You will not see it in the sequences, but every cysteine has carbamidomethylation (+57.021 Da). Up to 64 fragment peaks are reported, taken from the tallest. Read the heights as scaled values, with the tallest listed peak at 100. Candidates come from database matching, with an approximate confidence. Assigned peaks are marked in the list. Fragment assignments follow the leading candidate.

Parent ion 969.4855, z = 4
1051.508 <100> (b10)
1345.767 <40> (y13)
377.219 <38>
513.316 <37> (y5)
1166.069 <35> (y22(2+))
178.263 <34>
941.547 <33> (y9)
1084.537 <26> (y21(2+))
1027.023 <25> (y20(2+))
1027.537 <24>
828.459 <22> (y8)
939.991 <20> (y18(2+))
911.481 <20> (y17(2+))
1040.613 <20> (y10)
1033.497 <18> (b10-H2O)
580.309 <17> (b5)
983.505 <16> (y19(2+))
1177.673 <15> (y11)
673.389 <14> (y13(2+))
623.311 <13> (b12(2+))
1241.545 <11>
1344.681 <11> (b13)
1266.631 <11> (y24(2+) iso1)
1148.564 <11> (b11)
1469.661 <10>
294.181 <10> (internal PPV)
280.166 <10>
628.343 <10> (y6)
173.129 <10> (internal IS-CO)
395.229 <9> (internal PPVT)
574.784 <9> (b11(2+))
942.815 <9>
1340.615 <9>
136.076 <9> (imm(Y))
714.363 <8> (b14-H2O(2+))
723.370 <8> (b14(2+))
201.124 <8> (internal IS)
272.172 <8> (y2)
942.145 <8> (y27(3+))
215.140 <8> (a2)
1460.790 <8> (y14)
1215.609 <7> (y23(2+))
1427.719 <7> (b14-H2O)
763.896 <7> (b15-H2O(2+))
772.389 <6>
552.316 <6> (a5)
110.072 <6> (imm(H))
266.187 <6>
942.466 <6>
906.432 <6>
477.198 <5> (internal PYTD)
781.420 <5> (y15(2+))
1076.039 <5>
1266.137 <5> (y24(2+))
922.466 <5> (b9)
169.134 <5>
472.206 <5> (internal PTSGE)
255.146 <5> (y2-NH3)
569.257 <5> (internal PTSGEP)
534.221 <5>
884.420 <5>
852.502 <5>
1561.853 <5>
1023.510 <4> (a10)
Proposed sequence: EISLHPTSGEPPVTVYDSSGPYTDPAHVISIDAGLPR
Estimated probability: 99%
Alternatives: n/a
PTMs: none; Chemical formula: C172H264N44O58; Precursor error: +1.7 ppm; Explained intensity: 78%; Residues whose order the peaks leave open: E1-H5, P6-G9, P21-Y22, P25-A26, S30-I31, A33-L35, P36-R37

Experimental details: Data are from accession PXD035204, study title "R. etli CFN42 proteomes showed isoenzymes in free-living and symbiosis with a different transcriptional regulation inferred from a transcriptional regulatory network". Biological source: Rhizobium etli CFN 42. The sample: strain: CFN42; material: free-living cells; setting: free-living culture; time: 6 h growth; medium: minimal medium with ammonium chloride and succinate. The protein sample was treated with trypsin for digestion. MS instrument: LTQ | fragmentation: HCD.